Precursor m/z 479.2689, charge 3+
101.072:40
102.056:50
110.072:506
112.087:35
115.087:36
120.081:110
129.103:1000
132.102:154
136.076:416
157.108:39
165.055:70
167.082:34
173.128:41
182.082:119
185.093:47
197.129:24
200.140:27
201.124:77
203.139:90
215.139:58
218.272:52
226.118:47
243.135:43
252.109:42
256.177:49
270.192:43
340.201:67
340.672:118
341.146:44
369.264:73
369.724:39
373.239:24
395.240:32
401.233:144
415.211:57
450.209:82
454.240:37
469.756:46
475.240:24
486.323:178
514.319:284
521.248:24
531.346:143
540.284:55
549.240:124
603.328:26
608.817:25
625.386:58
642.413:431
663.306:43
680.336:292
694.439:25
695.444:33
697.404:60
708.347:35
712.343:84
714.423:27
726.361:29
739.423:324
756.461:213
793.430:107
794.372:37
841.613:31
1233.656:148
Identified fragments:
mz,ion
132.102,y1 +L
203.139,y2 +A
340.201,y3 +H
454.240,y4 +N
680.336,y6 +PE
340.672,y6²⁺
794.372,y7 +N
270.192,b2 +RL
401.233,b3 +M
201.124,b3²⁺
514.319,b4 +L
642.413,b5 +K
756.461,b6 +N
1233.656,b10
663.306,y6-NH3
625.386,b5-NH3
739.423,b6-NH3
369.724,b6-H2O²⁺
540.284,b9-NH3²⁺
608.817,b10-NH3²⁺
373.239,a3
486.323,a4
252.109,internal NH
341.146,internal NPE
549.240,internal PENHA
102.056,Imm-E
110.072,Imm-H
112.087,Imm-R-NH3
Peptide: RLMLKNPENHAL
Confidence: confident
Modified residues: none
Molecular formula: C62H106N20O17S
Error: +5.8 ppm
Explained intensity: 54%
Protein: General transcription factor 3C polypeptide 3 (GTF3C3, Q9Y5Q9)
Position in protein: 724-735
Organism: Homo sapiens
Residues the ladder does not order: R1-L2, P7-E8

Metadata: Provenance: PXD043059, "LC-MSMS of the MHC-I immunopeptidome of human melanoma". The sample was taken from Homo sapiens. Sample details: extract: MHC class I immunoprecipitated peptides. The peptides were measured without protease digestion. MS/MS acquired on orbitrap.